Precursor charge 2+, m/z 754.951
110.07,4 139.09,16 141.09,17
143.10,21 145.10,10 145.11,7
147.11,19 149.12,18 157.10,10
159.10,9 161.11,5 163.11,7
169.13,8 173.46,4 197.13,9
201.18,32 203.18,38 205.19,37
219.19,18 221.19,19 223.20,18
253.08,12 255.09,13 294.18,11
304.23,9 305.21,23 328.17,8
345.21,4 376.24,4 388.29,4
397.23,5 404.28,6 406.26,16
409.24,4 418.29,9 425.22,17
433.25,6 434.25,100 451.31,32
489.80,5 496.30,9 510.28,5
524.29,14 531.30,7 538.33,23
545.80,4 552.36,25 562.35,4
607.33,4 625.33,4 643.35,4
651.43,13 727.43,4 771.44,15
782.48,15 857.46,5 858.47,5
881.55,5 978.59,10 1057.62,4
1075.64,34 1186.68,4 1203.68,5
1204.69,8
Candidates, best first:
  [+304.2054]-EPPVMVTK[+304.2054], probability 0.99
Modifications: an iTRAQ 8-plex tag on the N-terminus and an iTRAQ 8-plex tag on K8; Molecular formula: C54[13C]14H117N15[15N]2O18S; Matched intensity: 41%; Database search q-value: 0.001; Observed mass: 1507.887 Da; Order taken from the database: none
Explained peaks: PPV internal (294.18) | PVM internal (328.17) | a1 (406.26) | PPVM internal (425.22) | b1 (434.25) | y1 (451.31) | y6++ (489.80) | PPVMV internal (524.29) | b2 (531.30) | y7++ (538.33) | y2 (552.36) | PPVMVT internal (625.33) | y3 (651.43) | b4 (727.43) | y4 (782.48) | b5 (858.47) | y5 (881.55) | y6 (978.59) | y7 (1075.64)

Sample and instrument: This sample is of Sus scrofa domesticus origin. Recorded for this sample: run type: fraction series; strain: Duroc x Landrace x Large White crossbred; material: longissimus dorsi skeletal muscle; multiplexed diets: control (1.31% lysine), lysine deficiency (0.83% lysine), lysine rescue, pooled reference; fraction: 12. The enzyme used for digestion was trypsin. The instrument was Orbitrap Fusion, and the fragmentation method was HCD.